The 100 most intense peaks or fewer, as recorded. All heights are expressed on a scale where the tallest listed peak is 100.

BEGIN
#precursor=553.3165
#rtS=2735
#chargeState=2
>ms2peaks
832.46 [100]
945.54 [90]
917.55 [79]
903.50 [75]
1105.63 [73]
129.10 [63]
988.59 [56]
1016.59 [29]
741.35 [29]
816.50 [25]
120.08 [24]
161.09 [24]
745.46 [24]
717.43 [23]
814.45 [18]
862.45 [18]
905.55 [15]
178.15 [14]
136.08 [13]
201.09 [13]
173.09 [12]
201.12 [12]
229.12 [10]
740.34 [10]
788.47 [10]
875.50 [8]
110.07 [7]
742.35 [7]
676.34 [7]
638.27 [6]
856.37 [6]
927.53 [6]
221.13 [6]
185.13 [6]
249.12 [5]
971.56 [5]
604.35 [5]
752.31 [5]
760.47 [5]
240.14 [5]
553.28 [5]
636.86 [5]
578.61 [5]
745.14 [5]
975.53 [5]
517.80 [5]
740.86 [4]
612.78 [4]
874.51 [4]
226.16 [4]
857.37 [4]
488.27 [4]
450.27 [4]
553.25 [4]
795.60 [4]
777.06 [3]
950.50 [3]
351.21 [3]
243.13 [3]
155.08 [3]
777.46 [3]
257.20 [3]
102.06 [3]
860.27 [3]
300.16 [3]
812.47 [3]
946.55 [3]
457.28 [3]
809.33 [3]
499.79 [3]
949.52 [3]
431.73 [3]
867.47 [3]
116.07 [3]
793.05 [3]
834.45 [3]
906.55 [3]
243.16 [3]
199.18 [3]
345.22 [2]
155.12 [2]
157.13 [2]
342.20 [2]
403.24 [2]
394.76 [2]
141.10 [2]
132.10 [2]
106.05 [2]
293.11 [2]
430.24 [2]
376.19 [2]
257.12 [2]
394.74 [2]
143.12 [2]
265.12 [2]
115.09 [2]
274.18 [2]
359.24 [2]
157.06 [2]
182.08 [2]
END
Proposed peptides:
  AEKKFIDIAA [99%]
Calculated monoisotopic mass: 1104.6179 Da
Error: +0.5 ppm
Bond coverage: 9 of 9
Protein match: DnaJ homolog subfamily C member 3 (DNAJC3, Q13217)
Position in protein: 435-444
Taxon: Homo sapiens
Precursor neutral mass: 1104.618 Da
Peaks accounted for: 832.46 -> b7; 945.54 -> b8; 917.55 -> a8; 1105.63 -> precursor; 988.59 -> a9; 1016.59 -> b9; 120.08 -> imm F; 161.09 -> y2; 717.43 -> b6; 814.45 -> b7-H2O; 905.55 -> y8; 201.09 -> b2; 173.09 -> a2; 927.53 -> b8-H2O; 604.35 -> b5; 517.80 -> y9(2+); 777.46 -> y7; 102.06 -> imm E; 300.16 -> internal DIA; 946.55 -> b8+i; 457.28 -> b4; 499.79 -> b9-H2O(2+); 906.55 -> y8+i; 342.20 -> internal IDI; 376.19 -> internal FID; 274.18 -> y3

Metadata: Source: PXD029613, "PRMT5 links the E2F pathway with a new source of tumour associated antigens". The specimen is from Homo sapiens. Recorded for this sample: strain: HCT116; material: colon cancer cells. No protease was added before measurement. The mass spectrometer was Orbitrap Fusion Lumos.